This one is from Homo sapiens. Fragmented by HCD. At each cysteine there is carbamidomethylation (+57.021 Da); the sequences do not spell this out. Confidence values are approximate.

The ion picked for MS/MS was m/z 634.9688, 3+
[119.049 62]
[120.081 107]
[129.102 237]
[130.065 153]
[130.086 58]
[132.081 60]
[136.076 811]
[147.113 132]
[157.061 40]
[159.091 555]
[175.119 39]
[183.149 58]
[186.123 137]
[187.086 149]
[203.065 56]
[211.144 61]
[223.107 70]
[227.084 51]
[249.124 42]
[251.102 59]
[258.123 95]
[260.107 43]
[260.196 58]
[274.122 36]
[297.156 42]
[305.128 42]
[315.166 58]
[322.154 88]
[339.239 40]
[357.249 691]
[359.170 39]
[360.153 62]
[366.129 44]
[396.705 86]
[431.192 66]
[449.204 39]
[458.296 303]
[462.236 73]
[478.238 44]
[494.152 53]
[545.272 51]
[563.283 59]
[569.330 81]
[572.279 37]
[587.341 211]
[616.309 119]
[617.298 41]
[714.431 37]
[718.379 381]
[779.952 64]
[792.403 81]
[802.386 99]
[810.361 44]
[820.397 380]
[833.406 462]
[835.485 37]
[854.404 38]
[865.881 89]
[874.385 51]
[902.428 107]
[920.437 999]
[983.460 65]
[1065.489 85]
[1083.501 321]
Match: GKEFTAWYSDMETPLK
Posterior probability: 99%
Mods: none | Error: -1.2 ppm | Share of listed intensity explained: 83% | Bond coverage: 13 of 15 | Order taken from the database: G1-K2, A6-W7
Annotation: {"y8": 920.437, "imm(Y)": 136.076, "y3": 357.249, "imm(W)": 159.091, "y7": 833.406, "y6": 718.379, "b7": 820.397, "y9": 1083.501, "y4": 458.296, "y1-H2O": 129.102, "y5": 587.341, "b2": 186.123, "y1": 147.113, "b6-H2O": 616.309, "imm(F)": 120.081, "y8-H2O": 902.428, "b7-H2O": 802.386, "AW internal": 258.123, "y9-H2O": 1065.489, "a7": 792.403, "y5-H2O": 569.330, "b4": 462.236, "b4-NH3 2+": 223.107, "b8": 983.460, "PL internal": 211.144, "b5": 563.283, "YS internal": 251.102, "b3": 315.166, "y1-NH3": 130.086, "y2": 260.196, "PL-CO internal": 183.149, "SD internal": 203.065, "b5-H2O": 545.272, "YSD internal": 366.129, "b3-H2O": 297.156, "FT internal": 249.124, "b6-NH3": 617.298, "y3-H2O": 339.239, "TAW internal": 359.170, "EFTA internal": 449.204}